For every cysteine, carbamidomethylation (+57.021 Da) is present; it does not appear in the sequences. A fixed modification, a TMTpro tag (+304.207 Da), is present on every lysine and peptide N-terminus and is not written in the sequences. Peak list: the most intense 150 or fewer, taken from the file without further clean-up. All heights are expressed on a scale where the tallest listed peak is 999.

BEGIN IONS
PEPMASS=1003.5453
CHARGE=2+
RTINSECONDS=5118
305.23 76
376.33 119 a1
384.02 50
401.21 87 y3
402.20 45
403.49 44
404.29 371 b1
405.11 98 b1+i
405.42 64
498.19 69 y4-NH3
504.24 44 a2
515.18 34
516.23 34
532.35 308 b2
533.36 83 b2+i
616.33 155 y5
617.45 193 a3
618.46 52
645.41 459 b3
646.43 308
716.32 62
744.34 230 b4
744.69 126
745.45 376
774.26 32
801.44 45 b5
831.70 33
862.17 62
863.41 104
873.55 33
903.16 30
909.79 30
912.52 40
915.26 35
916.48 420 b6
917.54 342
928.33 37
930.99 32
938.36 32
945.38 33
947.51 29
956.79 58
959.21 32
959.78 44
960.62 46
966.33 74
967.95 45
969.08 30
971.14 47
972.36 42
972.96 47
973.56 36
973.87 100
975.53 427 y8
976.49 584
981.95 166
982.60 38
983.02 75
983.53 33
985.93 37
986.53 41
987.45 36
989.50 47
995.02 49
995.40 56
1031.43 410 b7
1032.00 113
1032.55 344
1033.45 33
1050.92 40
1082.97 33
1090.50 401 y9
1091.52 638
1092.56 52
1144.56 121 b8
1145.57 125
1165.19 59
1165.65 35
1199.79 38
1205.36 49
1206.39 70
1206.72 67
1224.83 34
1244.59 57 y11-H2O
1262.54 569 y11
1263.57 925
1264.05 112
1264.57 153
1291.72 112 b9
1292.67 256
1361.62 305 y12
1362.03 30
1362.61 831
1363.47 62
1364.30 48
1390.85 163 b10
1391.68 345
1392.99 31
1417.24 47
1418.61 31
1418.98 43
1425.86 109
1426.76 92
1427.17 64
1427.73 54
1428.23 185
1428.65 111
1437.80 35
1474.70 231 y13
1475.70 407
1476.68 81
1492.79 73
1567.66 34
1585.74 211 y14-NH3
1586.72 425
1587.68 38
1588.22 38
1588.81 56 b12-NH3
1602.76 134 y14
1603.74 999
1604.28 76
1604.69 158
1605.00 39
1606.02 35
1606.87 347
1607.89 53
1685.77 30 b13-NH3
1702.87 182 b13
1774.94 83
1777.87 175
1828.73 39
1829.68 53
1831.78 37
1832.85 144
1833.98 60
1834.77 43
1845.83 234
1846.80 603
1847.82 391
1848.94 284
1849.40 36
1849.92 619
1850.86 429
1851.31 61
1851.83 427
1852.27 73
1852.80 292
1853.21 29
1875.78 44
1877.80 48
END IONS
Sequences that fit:
* VQIVGDDLFVTNPER: 0.99
Elemental formula: C83[13C]7H145N21[15N]2O28; Calculated monoisotopic mass: 2005.0805 Da; Share of listed intensity explained: 27%; Organism: Streptomyces formicae; Observed mass: 2005.076 Da; Residues the ladder does not order: T11-N12, E14-R15

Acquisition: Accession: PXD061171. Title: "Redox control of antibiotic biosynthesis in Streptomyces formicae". Sampled organism(s): Streptomyces formicae. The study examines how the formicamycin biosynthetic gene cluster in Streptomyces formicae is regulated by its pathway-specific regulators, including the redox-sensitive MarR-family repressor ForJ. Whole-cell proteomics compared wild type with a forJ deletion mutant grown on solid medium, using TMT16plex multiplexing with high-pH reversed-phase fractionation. Conditions of this sample: material: whole-cell biomass; medium: SFM agar; time: 5 days growth. Proteins were cut into peptides with trypsin. Fragmentation: CID; instrument: Orbitrap Eclipse. MS2 resolution: low (0.5 m/z tolerance).